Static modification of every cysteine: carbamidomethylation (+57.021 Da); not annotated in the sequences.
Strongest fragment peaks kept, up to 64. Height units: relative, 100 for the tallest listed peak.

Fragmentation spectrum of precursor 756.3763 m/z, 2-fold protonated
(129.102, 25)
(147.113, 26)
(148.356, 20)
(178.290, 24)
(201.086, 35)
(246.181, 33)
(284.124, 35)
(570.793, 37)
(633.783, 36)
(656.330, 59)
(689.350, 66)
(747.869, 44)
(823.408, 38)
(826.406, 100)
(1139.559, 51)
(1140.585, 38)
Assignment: AETAAK[+114.0429]HGEEQVK (prob. 0.99)
Formula: C62H102N20O24
Precursor mass error: +0.3 ppm
Explained intensity: 82%
Precursor neutral mass: 1510.738 Da
Stretches of unproven order: A1-E2, T3-A4, A5-K6, G8-Q11
Ions assigned: 129.102: y1-H2O; 147.113: y1; 201.086: b2; 246.181: y2; 284.124: b3-H2O; 633.783: b11++; 656.330: y11++; 689.350: y6; 747.869: precursor-NH3++; 823.408: b7; 826.406: y7; 1139.559: y9

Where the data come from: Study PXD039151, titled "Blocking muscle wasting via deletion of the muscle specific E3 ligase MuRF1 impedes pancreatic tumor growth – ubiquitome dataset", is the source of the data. Source organism: Mus musculus. The peptides come from proteins digested with trypsin. Recorded with HCD fragmentation (instrument: Orbitrap Fusion Lumos).